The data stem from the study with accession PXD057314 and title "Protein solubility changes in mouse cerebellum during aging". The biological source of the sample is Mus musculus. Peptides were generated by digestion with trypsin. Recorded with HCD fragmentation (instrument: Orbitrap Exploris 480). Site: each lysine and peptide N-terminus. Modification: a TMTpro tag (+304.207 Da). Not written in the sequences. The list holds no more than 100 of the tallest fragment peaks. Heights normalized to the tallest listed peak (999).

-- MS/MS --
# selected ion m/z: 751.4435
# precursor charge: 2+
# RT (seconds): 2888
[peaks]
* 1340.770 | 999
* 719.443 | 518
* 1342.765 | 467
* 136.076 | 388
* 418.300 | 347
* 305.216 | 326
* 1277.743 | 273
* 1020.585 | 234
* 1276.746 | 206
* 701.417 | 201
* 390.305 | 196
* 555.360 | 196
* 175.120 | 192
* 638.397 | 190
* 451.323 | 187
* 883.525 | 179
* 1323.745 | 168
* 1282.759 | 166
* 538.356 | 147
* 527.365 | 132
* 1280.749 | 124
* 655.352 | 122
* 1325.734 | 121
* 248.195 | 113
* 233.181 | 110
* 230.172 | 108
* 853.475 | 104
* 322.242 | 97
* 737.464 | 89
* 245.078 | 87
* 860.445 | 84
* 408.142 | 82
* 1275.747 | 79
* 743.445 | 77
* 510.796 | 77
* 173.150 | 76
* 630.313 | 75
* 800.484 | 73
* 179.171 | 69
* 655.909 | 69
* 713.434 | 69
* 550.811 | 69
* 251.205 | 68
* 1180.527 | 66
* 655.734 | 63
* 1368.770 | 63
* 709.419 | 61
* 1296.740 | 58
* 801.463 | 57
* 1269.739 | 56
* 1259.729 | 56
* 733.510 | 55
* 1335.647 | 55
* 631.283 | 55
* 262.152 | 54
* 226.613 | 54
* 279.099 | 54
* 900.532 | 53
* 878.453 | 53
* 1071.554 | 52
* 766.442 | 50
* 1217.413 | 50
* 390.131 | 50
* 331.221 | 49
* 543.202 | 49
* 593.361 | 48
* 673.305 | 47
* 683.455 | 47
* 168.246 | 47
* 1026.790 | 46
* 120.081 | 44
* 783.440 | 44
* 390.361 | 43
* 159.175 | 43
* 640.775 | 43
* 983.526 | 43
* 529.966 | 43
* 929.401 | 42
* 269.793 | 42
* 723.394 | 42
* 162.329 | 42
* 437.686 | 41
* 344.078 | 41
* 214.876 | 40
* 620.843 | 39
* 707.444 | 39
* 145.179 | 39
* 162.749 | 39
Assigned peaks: 451.323 (y1) | 538.356 (y2) | 701.417 (y3) | 800.484 (y4) | 418.300 (b1) | 555.360 (b2) | 801.463 (b4) | 883.525 (y5-CH4SO) | 1020.585 (y6-CH4SO) | 638.397 (b3-CH4SO) | 737.464 (b4-CH4SO) | 900.532 (b5-CH4SO) | 390.305 (a1) | 527.365 (a2) | 719.443 (parent-CH4SO²⁺) | 136.076 (imm Y) | 305.216 (whole tag)
What it could be:
  IHM(+15.99)VYSK: 99%
Mods: oxidation on M3; Chemical formula: C56[13C]14H114N12[15N]4O17S; Calculated monoisotopic mass: 1500.8620 Da; Precursor error: +7.0 ppm; Matched intensity: 35%; Protein match: U1 small nuclear ribonucleoprotein 70 kDa (Snrnp70, Q62376); Position in protein: 132-138; Organism: Mus musculus; Precursor neutral mass: 1500.872 Da; Order taken from the database: none